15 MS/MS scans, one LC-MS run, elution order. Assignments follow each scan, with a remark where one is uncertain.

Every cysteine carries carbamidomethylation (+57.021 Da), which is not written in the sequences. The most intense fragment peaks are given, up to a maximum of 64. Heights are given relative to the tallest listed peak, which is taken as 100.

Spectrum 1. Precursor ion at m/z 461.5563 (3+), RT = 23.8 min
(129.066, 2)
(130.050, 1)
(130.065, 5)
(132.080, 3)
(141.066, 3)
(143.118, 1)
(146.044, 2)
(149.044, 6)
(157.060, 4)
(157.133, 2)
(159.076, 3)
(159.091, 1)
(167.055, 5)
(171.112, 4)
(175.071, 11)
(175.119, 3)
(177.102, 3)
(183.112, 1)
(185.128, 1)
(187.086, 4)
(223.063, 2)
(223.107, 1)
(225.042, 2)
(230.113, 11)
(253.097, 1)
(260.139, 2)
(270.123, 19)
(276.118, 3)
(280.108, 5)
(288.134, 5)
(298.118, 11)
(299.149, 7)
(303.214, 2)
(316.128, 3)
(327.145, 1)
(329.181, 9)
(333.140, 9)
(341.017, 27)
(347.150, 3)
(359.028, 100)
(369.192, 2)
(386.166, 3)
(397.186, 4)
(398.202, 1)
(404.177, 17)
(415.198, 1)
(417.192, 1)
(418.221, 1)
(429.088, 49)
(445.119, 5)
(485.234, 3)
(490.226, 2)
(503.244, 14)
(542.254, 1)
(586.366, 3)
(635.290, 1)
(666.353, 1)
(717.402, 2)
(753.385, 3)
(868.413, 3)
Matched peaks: 175.119 -> y1; 303.214 -> y2; 666.353 -> y5; 753.385 -> y6; 868.413 -> y7; 542.254 -> y9++; 635.290 -> y11++; 185.128 -> b2; 490.226 -> y8-NH3++; 157.133 -> a2
Best match: IADSQDSSFEKR
P(correct): 90%
Also possible: n/a
Share of listed intensity explained: 5%; Backbone bonds with an ion: 8 of 11

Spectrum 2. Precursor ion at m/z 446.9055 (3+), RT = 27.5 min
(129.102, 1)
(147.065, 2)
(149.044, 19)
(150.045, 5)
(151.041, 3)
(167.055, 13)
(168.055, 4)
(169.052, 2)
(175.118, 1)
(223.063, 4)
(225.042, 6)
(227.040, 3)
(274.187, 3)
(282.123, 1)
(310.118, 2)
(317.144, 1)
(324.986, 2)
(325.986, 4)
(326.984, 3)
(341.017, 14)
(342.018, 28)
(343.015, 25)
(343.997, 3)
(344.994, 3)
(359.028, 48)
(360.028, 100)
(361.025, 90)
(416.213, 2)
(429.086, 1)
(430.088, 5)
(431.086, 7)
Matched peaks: 175.118 -> y1; 274.187 -> y2
Best match: LVHKDDIEDVR
P(correct): 60%
Also possible: n/a

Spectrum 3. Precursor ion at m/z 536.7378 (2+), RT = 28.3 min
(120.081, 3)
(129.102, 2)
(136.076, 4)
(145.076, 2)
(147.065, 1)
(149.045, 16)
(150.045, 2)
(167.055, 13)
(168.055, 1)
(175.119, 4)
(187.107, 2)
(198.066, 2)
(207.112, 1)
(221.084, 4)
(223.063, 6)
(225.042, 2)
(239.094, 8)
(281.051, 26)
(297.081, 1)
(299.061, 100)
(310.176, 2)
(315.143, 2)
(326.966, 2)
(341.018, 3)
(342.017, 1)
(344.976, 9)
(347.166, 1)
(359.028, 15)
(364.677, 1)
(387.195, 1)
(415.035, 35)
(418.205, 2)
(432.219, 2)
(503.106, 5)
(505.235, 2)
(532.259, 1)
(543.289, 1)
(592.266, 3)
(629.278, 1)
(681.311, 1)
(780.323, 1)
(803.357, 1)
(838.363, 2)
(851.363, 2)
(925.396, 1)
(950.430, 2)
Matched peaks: 175.119 -> y1; 838.363 -> y8; 925.396 -> y9; 207.112 -> a2; 120.081 -> imm F; 136.076 -> imm Y
Best match: FSGGYSDSPR
P(correct): 90%
Also possible: n/a
Share of listed intensity explained: 5%; Backbone bonds with an ion: 3 of 9

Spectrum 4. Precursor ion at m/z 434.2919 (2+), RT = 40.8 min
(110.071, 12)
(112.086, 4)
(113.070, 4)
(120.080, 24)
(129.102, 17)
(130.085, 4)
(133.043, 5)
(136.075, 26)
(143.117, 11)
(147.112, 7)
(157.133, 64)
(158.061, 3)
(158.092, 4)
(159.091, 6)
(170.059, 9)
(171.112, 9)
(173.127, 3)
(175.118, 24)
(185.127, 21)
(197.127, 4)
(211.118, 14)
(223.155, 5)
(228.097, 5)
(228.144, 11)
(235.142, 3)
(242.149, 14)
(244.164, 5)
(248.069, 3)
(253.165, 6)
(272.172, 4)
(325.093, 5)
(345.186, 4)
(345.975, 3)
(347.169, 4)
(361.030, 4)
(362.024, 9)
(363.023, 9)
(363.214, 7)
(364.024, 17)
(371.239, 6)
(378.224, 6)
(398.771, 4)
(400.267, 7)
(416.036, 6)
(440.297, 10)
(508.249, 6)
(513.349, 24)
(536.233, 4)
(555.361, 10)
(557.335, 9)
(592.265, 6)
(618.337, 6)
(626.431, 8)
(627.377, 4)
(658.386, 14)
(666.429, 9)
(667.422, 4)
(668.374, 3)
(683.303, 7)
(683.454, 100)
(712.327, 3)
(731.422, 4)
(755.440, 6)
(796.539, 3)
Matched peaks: 147.112 -> y1; 244.164 -> y2; 400.267 -> y3; 513.349 -> y4; 626.431 -> y5; 683.454 -> y6; 796.539 -> y7; 398.771 -> y7++; 185.127 -> b2; 242.149 -> b3; 129.102 -> y1-H2O; 130.085 -> y1-NH3; 666.429 -> y6-NH3; 157.133 -> a2; 143.117 -> internal LG-CO; 171.112 -> internal LG; 440.297 -> internal GLIR; 112.086 -> imm R-NH3
Best match: ALGLIRPK
P(correct): 99%
Also possible: n/a
Share of listed intensity explained: 48%; Backbone bonds with an ion: 7 of 7

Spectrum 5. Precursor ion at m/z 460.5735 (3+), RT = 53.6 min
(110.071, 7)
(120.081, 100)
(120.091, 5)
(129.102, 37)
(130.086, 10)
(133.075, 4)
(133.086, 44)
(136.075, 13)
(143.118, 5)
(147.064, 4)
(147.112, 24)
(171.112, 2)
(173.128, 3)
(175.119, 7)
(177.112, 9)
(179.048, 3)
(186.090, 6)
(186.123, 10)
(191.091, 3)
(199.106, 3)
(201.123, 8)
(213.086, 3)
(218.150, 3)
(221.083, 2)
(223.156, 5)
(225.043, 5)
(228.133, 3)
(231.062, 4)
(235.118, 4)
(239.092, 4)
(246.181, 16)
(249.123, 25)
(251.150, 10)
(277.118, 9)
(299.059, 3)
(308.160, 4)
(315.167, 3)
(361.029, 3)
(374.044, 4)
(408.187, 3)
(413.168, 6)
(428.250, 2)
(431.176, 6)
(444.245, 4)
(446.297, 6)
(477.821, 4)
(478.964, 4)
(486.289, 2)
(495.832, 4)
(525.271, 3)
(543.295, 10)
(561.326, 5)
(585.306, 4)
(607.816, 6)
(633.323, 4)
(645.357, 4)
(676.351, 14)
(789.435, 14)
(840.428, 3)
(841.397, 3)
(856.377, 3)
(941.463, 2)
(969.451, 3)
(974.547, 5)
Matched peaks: 147.112 -> y1; 246.181 -> y2; 446.297 -> y4; 561.326 -> y5; 676.351 -> y6; 789.435 -> y7; 974.547 -> y9; 277.118 -> b2; 129.102 -> y1-H2O; 130.086 -> y1-NH3; 543.295 -> y10-H2O++; 607.816 -> y11-H2O++; 249.123 -> a2; 173.128 -> internal SI-CO; 186.123 -> internal GK; 201.123 -> internal SI; 231.062 -> internal DD; 315.167 -> internal EGK; 428.250 -> internal EGKL; 431.176 -> internal LDDS; 120.081 -> imm F
Best match: FEEGKLDDSIVK
P(correct): 99%
Also possible: n/a
Share of listed intensity explained: 59%; Backbone bonds with an ion: 8 of 11

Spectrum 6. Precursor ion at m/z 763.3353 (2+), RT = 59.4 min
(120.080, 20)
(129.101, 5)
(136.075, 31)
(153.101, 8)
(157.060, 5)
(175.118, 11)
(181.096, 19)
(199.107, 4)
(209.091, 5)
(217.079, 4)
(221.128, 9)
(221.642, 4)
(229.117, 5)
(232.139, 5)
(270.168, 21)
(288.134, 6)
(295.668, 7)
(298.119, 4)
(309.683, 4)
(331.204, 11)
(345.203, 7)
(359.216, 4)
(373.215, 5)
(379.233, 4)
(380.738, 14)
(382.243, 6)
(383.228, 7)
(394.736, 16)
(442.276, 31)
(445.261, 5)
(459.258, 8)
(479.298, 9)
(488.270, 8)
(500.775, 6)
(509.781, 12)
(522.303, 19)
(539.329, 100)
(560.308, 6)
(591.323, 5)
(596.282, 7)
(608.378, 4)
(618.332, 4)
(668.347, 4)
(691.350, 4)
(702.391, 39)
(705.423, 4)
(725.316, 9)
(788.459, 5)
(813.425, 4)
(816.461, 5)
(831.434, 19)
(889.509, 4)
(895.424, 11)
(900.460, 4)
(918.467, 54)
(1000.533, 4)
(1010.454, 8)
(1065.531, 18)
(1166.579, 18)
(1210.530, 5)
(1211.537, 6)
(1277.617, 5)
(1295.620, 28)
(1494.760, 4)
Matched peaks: 175.118 -> y1; 596.282 -> y6; 725.316 -> y7; 895.424 -> y9; 1010.454 -> y10; 1210.530 -> y12; 298.119 -> b2-H2O; 288.134 -> a2; 136.075 -> imm Y; 1211.537 -> y12 13C
Best match: EWAEDGIEGSGGYR
P(correct): 90%
Also possible: n/a
Share of listed intensity explained: 13%; Backbone bonds with an ion: 6 of 13

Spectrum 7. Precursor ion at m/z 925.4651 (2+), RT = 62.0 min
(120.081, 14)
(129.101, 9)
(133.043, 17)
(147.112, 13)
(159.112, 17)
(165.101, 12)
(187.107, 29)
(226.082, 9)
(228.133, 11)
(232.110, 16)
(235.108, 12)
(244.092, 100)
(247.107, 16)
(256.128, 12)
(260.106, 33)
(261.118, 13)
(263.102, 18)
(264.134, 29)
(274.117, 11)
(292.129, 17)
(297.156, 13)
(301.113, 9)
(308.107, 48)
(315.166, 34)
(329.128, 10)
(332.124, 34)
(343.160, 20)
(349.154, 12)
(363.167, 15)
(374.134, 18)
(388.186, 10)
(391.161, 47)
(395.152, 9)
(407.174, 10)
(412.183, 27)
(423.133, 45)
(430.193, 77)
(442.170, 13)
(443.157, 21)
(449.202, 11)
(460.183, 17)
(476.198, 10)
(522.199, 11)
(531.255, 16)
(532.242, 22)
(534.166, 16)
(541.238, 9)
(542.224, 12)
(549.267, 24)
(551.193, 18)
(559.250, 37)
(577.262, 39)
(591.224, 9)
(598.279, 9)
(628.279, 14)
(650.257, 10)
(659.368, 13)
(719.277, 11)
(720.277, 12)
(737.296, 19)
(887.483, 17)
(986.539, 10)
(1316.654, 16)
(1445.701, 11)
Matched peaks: 147.112 -> y1; 659.368 -> y6; 887.483 -> y8; 986.539 -> y9; 1316.654 -> y12; 1445.701 -> y13; 292.129 -> b2; 129.101 -> y1-H2O; 274.117 -> b2-H2O; 388.186 -> b3-NH3; 719.277 -> b6-NH3; 264.134 -> a2
Best match: QYIESDQVVENGEVIK
P(correct): 90%
Also possible: n/a
Share of listed intensity explained: 13%; Backbone bonds with an ion: 7 of 15

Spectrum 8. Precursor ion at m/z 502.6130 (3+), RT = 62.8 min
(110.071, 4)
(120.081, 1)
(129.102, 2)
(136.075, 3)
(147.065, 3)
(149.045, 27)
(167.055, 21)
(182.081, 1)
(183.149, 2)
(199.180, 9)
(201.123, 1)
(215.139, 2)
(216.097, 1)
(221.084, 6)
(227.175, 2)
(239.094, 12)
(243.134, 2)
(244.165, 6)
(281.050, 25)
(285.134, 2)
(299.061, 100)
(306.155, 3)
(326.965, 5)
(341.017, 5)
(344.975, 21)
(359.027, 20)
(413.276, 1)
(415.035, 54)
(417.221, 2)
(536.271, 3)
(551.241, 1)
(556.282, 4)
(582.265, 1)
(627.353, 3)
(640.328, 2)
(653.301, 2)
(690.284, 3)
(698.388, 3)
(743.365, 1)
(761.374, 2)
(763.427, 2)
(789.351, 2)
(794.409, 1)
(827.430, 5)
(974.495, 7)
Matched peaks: 417.221 -> y4; 627.353 -> y6; 698.388 -> y7; 827.430 -> y8; 974.495 -> y9; 556.282 -> y10++; 640.328 -> y12++; 227.175 -> b2; 199.180 -> a2; 110.071 -> imm H; 120.081 -> imm F
Best match: IIPAHFEAPINAGR
P(correct): 90%
Also possible: n/a
Share of listed intensity explained: 11%; Backbone bonds with an ion: 7 of 13

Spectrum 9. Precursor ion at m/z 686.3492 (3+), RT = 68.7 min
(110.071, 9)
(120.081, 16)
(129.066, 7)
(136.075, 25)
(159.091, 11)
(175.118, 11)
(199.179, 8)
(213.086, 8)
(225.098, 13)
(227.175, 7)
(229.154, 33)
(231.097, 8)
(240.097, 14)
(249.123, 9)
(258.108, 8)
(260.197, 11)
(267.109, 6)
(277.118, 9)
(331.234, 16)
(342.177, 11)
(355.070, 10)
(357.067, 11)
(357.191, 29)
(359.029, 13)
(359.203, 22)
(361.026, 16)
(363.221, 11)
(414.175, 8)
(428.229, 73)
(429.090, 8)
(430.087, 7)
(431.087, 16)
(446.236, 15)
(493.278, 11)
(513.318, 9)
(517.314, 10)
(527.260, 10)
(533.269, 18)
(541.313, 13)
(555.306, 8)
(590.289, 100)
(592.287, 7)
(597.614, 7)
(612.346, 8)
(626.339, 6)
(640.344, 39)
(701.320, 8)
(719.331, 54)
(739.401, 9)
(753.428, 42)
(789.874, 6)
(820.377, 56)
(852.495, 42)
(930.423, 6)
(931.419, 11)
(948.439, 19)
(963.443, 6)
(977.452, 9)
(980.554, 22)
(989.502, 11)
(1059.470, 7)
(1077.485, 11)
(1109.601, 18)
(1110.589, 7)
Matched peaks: 175.118 -> y1; 359.203 -> y3; 446.236 -> y4; 533.269 -> y5; 590.289 -> y6; 719.331 -> y7; 820.377 -> y8; 948.439 -> y9; 1077.485 -> y10; 227.175 -> b2; 493.278 -> b4; 640.344 -> b5; 753.428 -> b6; 852.495 -> b7; 980.554 -> b8; 1109.601 -> b9; 555.306 -> b9++; 342.177 -> y3-NH3; 428.229 -> y4-H2O; 701.320 -> y7-H2O; 930.423 -> y9-H2O; 931.419 -> y9-NH3; 1059.470 -> y10-H2O; 199.179 -> a2; 612.346 -> a5; 213.086 -> internal TE-H2O; 231.097 -> internal TE; 240.097 -> internal QE-H2O; 258.108 -> internal QE; 267.109 -> internal EH; 414.175 -> internal EHF; 527.260 -> internal LEHF; 110.071 -> imm H; 120.081 -> imm F
Best match: LLEHFLVQEQTEGSSPSR
P(correct): 99%
Also possible: n/a
Share of listed intensity explained: 67%; Backbone bonds with an ion: 14 of 17

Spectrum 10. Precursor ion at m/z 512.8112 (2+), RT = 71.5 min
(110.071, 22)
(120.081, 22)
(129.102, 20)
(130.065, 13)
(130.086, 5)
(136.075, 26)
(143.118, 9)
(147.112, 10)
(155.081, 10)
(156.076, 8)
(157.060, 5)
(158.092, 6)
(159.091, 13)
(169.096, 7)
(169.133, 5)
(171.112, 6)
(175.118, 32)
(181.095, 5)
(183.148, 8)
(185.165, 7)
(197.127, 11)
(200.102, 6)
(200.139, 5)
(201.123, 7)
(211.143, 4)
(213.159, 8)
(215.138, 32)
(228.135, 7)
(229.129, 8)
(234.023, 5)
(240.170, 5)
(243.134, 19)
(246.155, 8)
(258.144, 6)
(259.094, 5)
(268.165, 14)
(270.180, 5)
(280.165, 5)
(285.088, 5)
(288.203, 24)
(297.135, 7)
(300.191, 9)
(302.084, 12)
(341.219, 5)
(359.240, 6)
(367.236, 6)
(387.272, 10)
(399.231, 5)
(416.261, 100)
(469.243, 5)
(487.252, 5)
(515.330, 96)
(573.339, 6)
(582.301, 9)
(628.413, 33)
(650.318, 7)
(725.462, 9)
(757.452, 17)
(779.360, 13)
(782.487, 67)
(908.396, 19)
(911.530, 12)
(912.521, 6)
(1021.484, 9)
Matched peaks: 175.118 -> y1; 288.203 -> y2; 387.272 -> y3; 515.330 -> y4; 628.413 -> y5; 725.462 -> y6; 782.487 -> y7; 911.530 -> y8; 243.134 -> b2; 158.092 -> y1-NH3; 215.138 -> a2; 268.165 -> internal GPI; 341.219 -> internal IQV
Best match: LEGPIQVLR
P(correct): 98%
Also possible: n/a
Share of listed intensity explained: 40%; Backbone bonds with an ion: 8 of 8
Likely co-fragmented peptide: AKGETYEEIVGLAR, charge 3, m/z 512.61; its peaks: 200.139 -> b2; 246.155 -> y2; 359.240 -> y3; 416.261 -> y4; 487.252 -> b5; 650.318 -> b6; 757.452 -> y7; 779.360 -> b7; 908.396 -> b8; 1021.484 -> b9

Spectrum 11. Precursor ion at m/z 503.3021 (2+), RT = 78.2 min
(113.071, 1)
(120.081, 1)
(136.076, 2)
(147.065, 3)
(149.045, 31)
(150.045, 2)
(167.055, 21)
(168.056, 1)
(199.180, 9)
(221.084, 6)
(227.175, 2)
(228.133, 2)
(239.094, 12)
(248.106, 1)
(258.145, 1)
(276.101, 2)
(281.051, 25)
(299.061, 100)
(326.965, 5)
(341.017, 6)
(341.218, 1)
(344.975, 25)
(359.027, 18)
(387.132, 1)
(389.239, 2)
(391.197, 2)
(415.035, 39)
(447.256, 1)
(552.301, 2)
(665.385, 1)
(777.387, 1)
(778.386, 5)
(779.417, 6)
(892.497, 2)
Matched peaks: 389.239 -> y3; 552.301 -> y4; 665.385 -> y5; 227.175 -> b2; 341.218 -> b3; 258.145 -> y2-H2O; 199.180 -> a2; 136.076 -> imm Y
Best match: LLNLYLEK
P(correct): 90%
Also possible: n/a
Share of listed intensity explained: 6%; Backbone bonds with an ion: 4 of 7

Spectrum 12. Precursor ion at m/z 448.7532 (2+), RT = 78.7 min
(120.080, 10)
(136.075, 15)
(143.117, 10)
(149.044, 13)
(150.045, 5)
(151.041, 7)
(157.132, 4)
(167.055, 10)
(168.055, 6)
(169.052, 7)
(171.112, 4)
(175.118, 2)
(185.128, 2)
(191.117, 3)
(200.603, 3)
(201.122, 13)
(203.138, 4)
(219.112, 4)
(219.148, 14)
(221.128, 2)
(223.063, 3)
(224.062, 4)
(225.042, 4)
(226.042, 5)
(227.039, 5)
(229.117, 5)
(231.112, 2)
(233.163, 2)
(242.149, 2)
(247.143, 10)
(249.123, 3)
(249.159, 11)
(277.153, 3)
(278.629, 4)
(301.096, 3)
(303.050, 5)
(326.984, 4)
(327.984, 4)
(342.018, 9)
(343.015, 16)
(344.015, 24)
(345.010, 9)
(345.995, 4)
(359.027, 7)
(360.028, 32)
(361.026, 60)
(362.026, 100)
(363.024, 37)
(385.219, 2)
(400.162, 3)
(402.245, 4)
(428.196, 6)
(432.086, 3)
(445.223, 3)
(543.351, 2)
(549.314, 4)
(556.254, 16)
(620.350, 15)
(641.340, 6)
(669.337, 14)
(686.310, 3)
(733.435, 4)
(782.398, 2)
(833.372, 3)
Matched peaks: 175.118 -> y1; 402.245 -> y4; 549.314 -> y5; 620.350 -> y6; 733.435 -> y7; 277.153 -> b2; 385.219 -> y4-NH3; 249.159 -> a2; 120.080 -> imm F; 136.075 -> imm Y
Best match: YLAFLGGR
P(correct): 90%
Also possible: n/a
Share of listed intensity explained: 12%; Backbone bonds with an ion: 5 of 7

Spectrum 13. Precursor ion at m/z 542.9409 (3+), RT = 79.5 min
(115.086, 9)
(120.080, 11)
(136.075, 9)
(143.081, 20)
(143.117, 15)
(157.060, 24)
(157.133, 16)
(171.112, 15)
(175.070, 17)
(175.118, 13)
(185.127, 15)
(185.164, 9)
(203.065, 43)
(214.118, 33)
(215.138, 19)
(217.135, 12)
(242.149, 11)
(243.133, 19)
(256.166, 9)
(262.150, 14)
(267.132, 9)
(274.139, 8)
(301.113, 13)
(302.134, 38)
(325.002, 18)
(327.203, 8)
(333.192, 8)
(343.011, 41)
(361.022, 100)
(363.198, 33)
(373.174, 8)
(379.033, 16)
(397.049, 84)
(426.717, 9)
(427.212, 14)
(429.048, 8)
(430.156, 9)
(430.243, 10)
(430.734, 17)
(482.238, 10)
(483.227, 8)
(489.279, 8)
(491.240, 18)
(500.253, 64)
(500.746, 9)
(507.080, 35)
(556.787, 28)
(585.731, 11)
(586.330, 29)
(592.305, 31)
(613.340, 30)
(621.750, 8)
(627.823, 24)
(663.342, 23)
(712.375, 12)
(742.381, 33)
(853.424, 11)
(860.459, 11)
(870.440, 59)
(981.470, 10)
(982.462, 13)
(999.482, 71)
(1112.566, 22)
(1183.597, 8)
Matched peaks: 175.118 -> y1; 262.150 -> y2; 363.198 -> y3; 500.253 -> y4; 613.340 -> y5; 742.381 -> y6; 870.440 -> y7; 999.482 -> y8; 1112.566 -> y9; 556.787 -> y9++; 1183.597 -> y10; 592.305 -> y10++; 627.823 -> y11++; 663.342 -> y12++; 203.065 -> b2; 302.134 -> b3; 373.174 -> b4; 483.227 -> y4-NH3; 426.717 -> y7-H2O++; 427.212 -> y7-NH3++; 981.470 -> y8-H2O; 982.462 -> y8-NH3; 491.240 -> y8-H2O++; 175.070 -> a2; 274.139 -> a3; 115.086 -> internal AA-CO; 143.081 -> internal AA; 143.117 -> internal VA-CO; 157.133 -> internal AL-CO; 171.112 -> internal VA; 185.127 -> internal AL; 214.118 -> internal AAA; 215.138 -> internal LE-CO; 242.149 -> internal VAA; 243.133 -> internal LE; 256.166 -> internal AAL; 327.203 -> internal AAAL
Best match: SDVAAALEQELHTSR
P(correct): 99%
Also possible: n/a
Share of listed intensity explained: 60%; Backbone bonds with an ion: 13 of 14

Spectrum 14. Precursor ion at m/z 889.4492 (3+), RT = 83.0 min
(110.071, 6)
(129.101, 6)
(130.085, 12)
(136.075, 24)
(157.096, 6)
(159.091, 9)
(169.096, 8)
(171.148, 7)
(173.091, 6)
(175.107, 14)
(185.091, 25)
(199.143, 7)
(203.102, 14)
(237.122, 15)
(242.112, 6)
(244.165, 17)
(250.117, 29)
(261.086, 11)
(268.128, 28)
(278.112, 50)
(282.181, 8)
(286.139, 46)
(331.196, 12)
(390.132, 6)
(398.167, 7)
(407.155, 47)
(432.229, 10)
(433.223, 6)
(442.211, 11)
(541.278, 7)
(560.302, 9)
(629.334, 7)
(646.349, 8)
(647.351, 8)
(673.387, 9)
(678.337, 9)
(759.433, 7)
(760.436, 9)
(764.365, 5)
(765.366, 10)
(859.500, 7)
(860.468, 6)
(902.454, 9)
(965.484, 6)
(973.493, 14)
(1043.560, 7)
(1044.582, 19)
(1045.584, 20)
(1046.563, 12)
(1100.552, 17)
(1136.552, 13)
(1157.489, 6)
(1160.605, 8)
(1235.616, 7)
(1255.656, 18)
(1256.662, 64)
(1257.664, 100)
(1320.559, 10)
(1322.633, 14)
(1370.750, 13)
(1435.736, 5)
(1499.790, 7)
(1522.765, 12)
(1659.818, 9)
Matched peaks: 244.165 -> y2; 331.196 -> y3; 560.302 -> y5; 673.387 -> y6; 902.454 -> y8; 973.493 -> y9; 1136.552 -> y10; 1235.616 -> y11; 1435.736 -> y13; 1522.765 -> y14; 1659.818 -> y15; 1100.552 -> y20++; 203.102 -> b2; 129.101 -> y1-H2O; 130.085 -> y1-NH3; 157.096 -> y3-H2O++; 185.091 -> b2-H2O; 286.139 -> b3-H2O; 175.107 -> a2; 282.181 -> internal PAL; 442.211 -> internal PALC; 541.278 -> internal PALCV; 678.337 -> internal PALCVH; 110.071 -> imm H; 136.075 -> imm Y
Best match: TTTYPALCVHSLSVYANDIQTSPK
P(correct): 90%
Also possible: n/a
Share of listed intensity explained: 34%; Backbone bonds with an ion: 13 of 23
Likely co-fragmented peptide: NYELPDGQVITIGAER, charge 2, m/z 887.95; its peaks: 278.112 -> b2; 407.155 -> b3; 646.349 -> y6; 759.433 -> y7; 1255.656 -> y12

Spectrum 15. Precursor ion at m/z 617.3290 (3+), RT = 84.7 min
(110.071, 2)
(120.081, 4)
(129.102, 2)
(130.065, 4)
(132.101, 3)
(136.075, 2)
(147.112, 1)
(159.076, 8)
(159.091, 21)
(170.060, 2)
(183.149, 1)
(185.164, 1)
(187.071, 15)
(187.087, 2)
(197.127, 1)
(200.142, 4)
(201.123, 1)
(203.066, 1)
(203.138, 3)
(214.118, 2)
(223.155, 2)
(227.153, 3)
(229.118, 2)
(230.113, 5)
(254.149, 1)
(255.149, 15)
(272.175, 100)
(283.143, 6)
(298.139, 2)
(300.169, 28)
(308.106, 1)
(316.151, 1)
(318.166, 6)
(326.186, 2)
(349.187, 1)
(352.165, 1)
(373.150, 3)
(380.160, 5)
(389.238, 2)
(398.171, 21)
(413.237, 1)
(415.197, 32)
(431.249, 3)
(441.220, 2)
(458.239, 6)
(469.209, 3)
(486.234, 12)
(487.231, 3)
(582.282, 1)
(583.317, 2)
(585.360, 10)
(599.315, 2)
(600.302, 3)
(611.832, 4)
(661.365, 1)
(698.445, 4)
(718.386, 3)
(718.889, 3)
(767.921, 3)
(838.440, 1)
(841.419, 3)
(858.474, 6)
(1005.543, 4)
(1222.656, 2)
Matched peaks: 841.419 -> y7; 583.317 -> y10++; 1222.656 -> y11; 611.832 -> y11++; 661.365 -> y12++; 718.386 -> y13++; 767.921 -> y14++; 203.066 -> b2; 316.151 -> b3; 838.440 -> b16++; 298.139 -> b3-H2O; 120.081 -> imm F; 136.075 -> imm Y; 718.889 -> y13++ 13C
Best match: DSLVNVGPVKDFAYGLR
P(correct): 90%
Also possible: n/a
Share of listed intensity explained: 8%; Backbone bonds with an ion: 8 of 16
Likely co-fragmented peptide: TGAFCIPVLEK, charge 2, m/z 617.83; its peaks: 147.112 -> y1; 159.076 -> b2; 230.113 -> b3; 389.238 -> y3; 585.360 -> y5; 698.445 -> y6; 858.474 -> y7; 1005.543 -> y8

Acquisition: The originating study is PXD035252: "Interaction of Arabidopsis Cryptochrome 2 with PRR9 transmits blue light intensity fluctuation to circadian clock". The sample was prepared from Arabidopsis thaliana. Proteins were subjected to digestion with trypsin. Precursors were fragmented using HCD; instrument: Orbitrap Fusion Lumos.